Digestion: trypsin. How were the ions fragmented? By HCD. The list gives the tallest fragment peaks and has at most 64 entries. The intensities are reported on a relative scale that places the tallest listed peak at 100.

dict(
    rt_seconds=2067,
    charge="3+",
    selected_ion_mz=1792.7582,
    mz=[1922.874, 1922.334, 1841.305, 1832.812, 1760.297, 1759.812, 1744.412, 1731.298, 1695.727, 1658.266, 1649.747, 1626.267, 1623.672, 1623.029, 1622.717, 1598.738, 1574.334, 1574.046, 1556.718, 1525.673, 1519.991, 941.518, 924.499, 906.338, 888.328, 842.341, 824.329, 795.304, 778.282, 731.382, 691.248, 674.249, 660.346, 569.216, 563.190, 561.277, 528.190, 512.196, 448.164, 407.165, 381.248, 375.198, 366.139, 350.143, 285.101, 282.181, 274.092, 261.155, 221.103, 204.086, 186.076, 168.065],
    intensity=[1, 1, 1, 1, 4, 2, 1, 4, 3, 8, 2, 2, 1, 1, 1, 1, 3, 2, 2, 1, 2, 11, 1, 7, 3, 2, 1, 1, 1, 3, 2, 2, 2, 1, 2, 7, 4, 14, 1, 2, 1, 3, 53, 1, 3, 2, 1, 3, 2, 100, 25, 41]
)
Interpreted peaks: -
Match: not identified
Measured neutral mass: 5375.253 Da